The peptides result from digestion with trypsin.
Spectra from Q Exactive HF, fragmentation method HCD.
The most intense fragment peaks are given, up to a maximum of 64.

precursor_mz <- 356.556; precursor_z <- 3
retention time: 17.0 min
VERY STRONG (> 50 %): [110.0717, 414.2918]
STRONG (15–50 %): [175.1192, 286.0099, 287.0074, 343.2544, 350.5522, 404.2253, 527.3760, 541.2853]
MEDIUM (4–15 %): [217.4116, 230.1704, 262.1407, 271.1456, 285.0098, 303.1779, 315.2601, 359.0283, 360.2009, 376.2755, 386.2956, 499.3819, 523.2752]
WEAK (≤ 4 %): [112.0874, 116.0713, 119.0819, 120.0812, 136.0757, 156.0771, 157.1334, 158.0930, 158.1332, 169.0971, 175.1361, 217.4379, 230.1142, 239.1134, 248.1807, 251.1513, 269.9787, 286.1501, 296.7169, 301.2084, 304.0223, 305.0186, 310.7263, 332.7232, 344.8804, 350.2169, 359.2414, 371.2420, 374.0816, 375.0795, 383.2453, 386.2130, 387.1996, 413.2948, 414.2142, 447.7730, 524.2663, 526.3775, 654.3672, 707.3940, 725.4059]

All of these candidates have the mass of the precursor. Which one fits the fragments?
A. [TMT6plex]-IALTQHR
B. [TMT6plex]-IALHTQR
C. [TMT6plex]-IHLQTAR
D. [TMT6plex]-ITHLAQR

Option: B; peptide: [TMT6plex]-IALHTQR. Matched fragment ions of the b and y series: 8 for A, 12 for B, 3 for C and 5 for D.

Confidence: firm
Assignments: imm. H at 110.0717; b2 at 414.2918; y3 at 404.2253; b3 at 527.3760; prec-H2O+++ at 350.5522; y1 at 175.1192; b1 at 343.2544; y4 at 541.2853; y4-H2O++ at 262.1407; y4++ at 271.1456; tag ion at 230.1704; y2 at 303.1779; y4-H2O at 523.2752; a3 at 499.3819; a1 at 315.2601; a2 at 386.2956; internal TQ at 230.1142; y1-NH3 at 158.0930; imm. R-NH3 at 112.0874; y2-NH3 at 286.1501; y6 at 725.4059; b4++ at 332.7232; y3-NH3 at 387.1996; b5++ at 383.2453; y5 at 654.3672; y3-H2O at 386.2130; internal HT at 239.1134; y6-H2O at 707.3940; internal LH at 251.1513